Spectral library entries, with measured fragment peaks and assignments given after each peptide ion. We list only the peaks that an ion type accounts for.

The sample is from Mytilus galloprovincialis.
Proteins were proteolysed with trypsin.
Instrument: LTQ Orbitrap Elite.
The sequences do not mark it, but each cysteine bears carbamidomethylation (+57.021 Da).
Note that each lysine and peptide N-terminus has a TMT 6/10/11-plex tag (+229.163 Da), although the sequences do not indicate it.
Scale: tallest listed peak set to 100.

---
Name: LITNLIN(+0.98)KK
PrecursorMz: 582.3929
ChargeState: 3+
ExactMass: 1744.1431
mz: [230.172,315.261,329.184,343.256,376.278,428.346,456.341,539.378,557.390,643.438,671.434,693.445,733.538,756.523,784.518,848.566,897.604,961.651,1012.630,1289.830,1402.911,1745.160]
intensity: [100.00,24.90,6.26,39.04,22.26,6.19,20.86,3.14,14.15,3.11,31.65,11.27,49.05,7.75,17.12,32.31,7.63,5.13,11.98,5.58,6.75,11.49]
label: ["intact tag","a_1","internal ITN","b_1","y_1","a_2","b_2","b_3-H2O","b_3","a_4","b_4","y_8-NH3²⁺","y_2","a_5","b_5","y_3","b_6","y_4","b_7","y_7","y_8","p"]
Probability correct: 99%

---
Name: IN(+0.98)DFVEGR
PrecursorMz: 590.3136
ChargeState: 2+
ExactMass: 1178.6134
mz: [102.055,112.087,120.081,158.092,175.119,215.114,230.170,232.140,315.259,343.254,344.156,361.182,376.185,378.128,458.280,460.251,477.198,573.308,607.320,692.382,720.375,722.347,791.447,819.440,820.343,837.375,948.483]
intensity: [3.37,5.14,15.96,12.27,25.60,11.03,100.00,37.22,16.21,14.17,7.31,5.97,3.27,12.40,14.36,4.77,3.18,49.76,42.63,12.78,18.92,37.31,7.30,6.06,5.55,30.48,5.26]
label: ["immonium E","immonium R-NH3","immonium F","y_1-NH3","y_1","y_2-NH3","intact tag","y_2","a_1","b_1","y_3-NH3","y_3","internal FVE","internal N(+0.98)DF","b_2","y_4","internal N(+0.98)DFV","b_3","y_5","a_4","b_4","y_6","a_5","b_5","y_7-NH3","y_7","b_6"]
Probability correct: 99%

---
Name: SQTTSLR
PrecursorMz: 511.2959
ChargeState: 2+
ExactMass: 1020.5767
mz: [112.087,157.108,158.092,175.119,230.170,271.177,289.208,317.202,375.234,417.267,476.285,502.286,546.308,577.331,619.360,629.344,647.355,705.388,706.393,716.375,734.386,1021.583]
intensity: [8.20,6.07,30.17,100.00,51.49,15.18,6.76,20.50,10.32,10.60,9.75,8.68,38.06,11.25,11.44,14.86,50.08,11.38,32.10,19.68,44.90,42.03]
label: ["immonium R-NH3","y_1-H2O","y_1-NH3","y_1","intact tag","y_2-NH3","a_1","b_1","y_3","a_2","y_4","p-H2O²⁺","b_3","y_5","a_4","b_4-H2O","b_4","y_6","a_5","b_5-H2O","b_5","p"]
Probability correct: 99%

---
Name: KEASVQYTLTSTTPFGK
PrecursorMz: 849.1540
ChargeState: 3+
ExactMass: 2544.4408
mz: [136.076,187.144,215.139,230.170,358.739,376.275,433.296,437.775,487.307,580.364,587.425,677.418,716.468,759.511,778.464,787.506,846.542,874.541,879.511,945.613,955.594,966.542,973.606,1067.592,1101.666,1180.676,1264.717,1347.767,1365.766,1478.846]
intensity: [14.49,6.72,6.44,43.19,4.36,15.76,32.52,13.44,6.67,34.47,9.06,100.00,8.11,4.03,22.00,7.81,5.07,25.95,9.36,17.09,4.71,19.38,28.34,12.39,72.12,4.18,31.35,32.32,24.83,8.23]
label: ["immonium Y","internal TL-CO","internal TL","intact tag","b_2²⁺","y_1","y_2","b_4²⁺","b_5²⁺","y_3","b_1","y_4","b_2","a_3","y_5","b_3","a_4","b_4","y_6","a_5","b_5-H2O","y_7","b_5","y_8","b_6","y_9","b_7","b_8-H2O","b_8","b_9"]
Probability correct: 99%

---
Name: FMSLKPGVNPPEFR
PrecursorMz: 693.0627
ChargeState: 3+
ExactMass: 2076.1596
mz: [120.081,158.093,175.120,230.172,322.190,324.158,349.245,368.195,377.241,465.247,508.282,531.258,548.284,567.320,595.314,628.313,645.340,680.403,708.401,759.385,995.491,1012.526,1037.664,1065.657,1219.734,1432.849]
intensity: [20.47,5.96,19.67,100.00,21.74,7.08,8.35,5.97,14.44,3.50,6.52,6.76,5.17,4.60,13.15,19.84,20.36,8.36,6.84,8.81,4.75,50.10,8.80,11.46,11.57,9.72]
label: ["immonium F","y_1-NH3","y_1","intact tag","y_2","internal PPE","a_1","internal PGVN","b_1","internal PGVNP","b_2","y_4-NH3","y_4","a_3","b_3","y_5-NH3","y_5","a_4","b_4","y_6","y_9-NH3","y_9","a_5","b_5","b_7","b_9"]
Probability correct: 99%